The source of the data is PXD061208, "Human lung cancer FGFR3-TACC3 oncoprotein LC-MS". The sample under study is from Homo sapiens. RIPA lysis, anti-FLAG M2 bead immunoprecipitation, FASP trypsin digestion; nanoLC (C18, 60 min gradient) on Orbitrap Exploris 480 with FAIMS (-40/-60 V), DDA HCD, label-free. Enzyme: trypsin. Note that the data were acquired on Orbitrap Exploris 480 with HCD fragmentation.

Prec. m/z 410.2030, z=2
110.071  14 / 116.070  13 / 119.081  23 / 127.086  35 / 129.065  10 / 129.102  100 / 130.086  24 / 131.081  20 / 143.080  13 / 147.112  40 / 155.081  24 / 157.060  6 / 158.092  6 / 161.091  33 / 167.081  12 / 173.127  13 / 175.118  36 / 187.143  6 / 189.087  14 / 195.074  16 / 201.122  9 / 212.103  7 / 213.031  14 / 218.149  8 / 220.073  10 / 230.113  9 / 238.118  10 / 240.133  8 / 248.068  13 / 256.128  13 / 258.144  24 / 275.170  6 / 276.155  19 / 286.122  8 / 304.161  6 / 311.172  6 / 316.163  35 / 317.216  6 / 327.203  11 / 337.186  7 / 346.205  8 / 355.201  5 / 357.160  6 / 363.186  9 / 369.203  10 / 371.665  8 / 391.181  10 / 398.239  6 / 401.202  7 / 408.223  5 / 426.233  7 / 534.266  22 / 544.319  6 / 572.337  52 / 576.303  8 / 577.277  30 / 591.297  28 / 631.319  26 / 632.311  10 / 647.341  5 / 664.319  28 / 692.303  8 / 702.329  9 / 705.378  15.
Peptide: TSPGMAQK
Match confidence: 98%
PTMs: none; Elemental formula: C33H58N10O12S; Error: -5.1 ppm; Share of listed intensity explained: 35%; Source protein: Microtubule cross-linking factor 1 (MTCL1, Q9Y4B5); Protein's organism: Homo sapiens; Measured neutral mass: 818.391 Da; Stretches of unproven order: T1-S2, G4-M5
Explained peaks: 129.10 [y1-H2O]; 147.11 [y1]; 316.16 [y6++]; 161.09 [a2]; 631.32 [y6]; 130.09 [y1-NH3]; 258.14 [a3]; 534.27 [y5]; 189.09 [b2]; 286.12 [int. PGM]; 346.21 [y3]; 401.20 [precursor-H2O++]; 275.17 [y2]; 357.16 [int. PGMA]